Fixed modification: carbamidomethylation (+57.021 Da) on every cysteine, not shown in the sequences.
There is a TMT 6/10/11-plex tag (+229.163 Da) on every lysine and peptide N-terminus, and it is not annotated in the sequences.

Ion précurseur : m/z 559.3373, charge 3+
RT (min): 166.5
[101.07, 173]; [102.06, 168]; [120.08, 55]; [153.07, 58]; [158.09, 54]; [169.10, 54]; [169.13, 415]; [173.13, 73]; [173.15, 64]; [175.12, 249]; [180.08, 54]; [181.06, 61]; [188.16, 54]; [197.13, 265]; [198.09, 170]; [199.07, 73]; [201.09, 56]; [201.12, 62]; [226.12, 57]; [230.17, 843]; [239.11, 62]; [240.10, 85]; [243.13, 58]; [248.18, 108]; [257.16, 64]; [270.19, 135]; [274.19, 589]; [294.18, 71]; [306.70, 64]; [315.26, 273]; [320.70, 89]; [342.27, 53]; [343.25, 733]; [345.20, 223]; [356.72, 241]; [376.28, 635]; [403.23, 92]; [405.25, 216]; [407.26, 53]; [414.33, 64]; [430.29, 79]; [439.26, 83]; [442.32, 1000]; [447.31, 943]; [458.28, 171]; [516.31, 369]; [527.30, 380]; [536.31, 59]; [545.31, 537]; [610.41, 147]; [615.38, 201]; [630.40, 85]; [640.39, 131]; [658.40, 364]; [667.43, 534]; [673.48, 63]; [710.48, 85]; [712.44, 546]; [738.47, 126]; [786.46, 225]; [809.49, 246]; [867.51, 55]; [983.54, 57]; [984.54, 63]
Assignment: IVPAGAEPPVIEVR, probability 99%
Mods: only the fixed ones
Molecular formula: C74[13C]4H131N18[15N]O21
Monoisotopic mass: 1674.9871 Da
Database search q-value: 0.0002
Fragment matches:
102.06 → E immonium
158.09 → y1-NH3
169.10 → internal PA
169.13 → internal VP-CO
175.12 → y1
197.13 → internal VP
201.09 → internal AE
226.12 → internal PAG
230.17 → intact tag
243.13 → internal IE
257.16 → y2-NH3
274.19 → y2
294.18 → internal PPV
315.26 → a1
343.25 → b1
356.72 → y6²⁺
403.23 → y3
405.25 → y7²⁺
407.26 → internal PPVI
414.33 → a2
439.26 → internal PVIE
442.32 → b2
516.31 → y4
536.31 → internal PPVIE
610.41 → b4
615.38 → y5
667.43 → b5
710.48 → a6
712.44 → y6
738.47 → b6
809.49 → y7
867.51 → b7
Probable co-eluting peptide: DLSLQQSLIAK, 3+, precursor 558.68. Ions: y1 376.28, y2 447.31, b2 458.28, b3 545.31, b4 658.40, y4 673.48, b5 786.46

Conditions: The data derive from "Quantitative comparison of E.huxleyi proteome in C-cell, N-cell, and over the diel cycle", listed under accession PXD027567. The biological source of the sample is Emiliania huxleyi. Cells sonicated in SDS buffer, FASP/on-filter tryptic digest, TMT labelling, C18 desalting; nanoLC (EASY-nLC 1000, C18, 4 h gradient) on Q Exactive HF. Enzyme used for proteolysis: trypsin. Acquired on Q Exactive HF with HCD.